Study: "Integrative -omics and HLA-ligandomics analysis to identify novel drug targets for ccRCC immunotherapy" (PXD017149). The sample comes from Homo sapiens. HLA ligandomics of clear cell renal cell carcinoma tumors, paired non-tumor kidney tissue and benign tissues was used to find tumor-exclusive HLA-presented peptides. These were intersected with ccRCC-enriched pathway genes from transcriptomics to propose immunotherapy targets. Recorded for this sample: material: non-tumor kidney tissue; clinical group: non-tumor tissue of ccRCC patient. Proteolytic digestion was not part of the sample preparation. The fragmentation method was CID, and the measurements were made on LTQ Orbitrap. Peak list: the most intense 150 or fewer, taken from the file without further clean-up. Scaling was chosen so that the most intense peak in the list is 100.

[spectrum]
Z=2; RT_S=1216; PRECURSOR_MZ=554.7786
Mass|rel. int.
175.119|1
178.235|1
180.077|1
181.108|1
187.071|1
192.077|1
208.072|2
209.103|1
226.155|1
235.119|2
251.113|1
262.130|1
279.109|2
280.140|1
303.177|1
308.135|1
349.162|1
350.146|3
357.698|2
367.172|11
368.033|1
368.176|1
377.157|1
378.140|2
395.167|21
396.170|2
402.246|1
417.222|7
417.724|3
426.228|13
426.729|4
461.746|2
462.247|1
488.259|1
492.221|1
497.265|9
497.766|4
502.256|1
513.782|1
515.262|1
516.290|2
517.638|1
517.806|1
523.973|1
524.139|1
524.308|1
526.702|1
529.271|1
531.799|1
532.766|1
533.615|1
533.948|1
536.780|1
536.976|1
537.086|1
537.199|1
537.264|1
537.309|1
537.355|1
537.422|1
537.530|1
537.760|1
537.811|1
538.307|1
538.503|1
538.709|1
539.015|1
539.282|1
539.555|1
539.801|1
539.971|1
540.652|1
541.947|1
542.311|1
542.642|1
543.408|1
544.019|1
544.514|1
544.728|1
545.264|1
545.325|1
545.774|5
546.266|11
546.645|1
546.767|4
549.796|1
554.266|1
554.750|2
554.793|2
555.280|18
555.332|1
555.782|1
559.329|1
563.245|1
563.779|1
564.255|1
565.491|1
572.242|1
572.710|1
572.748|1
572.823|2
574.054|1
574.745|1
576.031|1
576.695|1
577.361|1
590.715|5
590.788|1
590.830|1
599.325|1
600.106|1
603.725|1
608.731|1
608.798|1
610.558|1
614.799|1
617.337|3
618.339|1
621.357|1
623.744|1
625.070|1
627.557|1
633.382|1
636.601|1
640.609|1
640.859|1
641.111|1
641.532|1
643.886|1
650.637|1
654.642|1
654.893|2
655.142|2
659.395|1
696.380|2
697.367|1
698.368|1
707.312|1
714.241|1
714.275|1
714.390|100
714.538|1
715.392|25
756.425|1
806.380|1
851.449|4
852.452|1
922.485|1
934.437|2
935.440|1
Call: DAAHPTNVQR
Reliability: 0.99
Could also be: none close
Molecular formula: C45H73N17O16
Precursor error: +0.5 ppm
Explained intensity: 74%
Bond coverage: 9 of 9
Measured neutral mass: 1107.543 Da
Order not fixed by the main ion series: none
Fragment ions: y1 at 175.119, y2 at 303.177, y3 at 402.246, y4 at 516.290, y5 at 617.337, y6 at 714.390, y6 2+ at 357.698, y7 at 851.449, y7 2+ at 426.228, y8 at 922.485, y8 2+ at 461.746, y9 2+ at 497.265, b2 at 187.071, b4 at 395.167, b5 at 492.221, b7 at 707.312, b8 at 806.380, b9 at 934.437, y5-H2O at 599.325, y6-H2O at 696.380, y6-NH3 at 697.367, y7-H2O 2+ at 417.222, y9-H2O 2+ at 488.259, b4-H2O at 377.157, a4 at 367.172, prec-H2O 2+ at 545.774, prec-NH3 2+ at 546.266, internal AH-CO at 181.108, internal AH at 209.103, internal HP at 235.119, internal AAH at 280.140, a4 iso1 at 368.176, b4 iso1 at 396.170, y7-H2O 2+ iso1 at 417.724, y7 2+ iso1 at 426.729, y8 2+ iso1 at 462.247, y9 2+ iso1 at 497.766, prec-NH3 2+ iso1 at 546.767, y5 iso1 at 618.339, y6-NH3 iso1 at 698.368, y6 iso1 at 715.392, y7 iso1 at 852.452, b9 iso1 at 935.440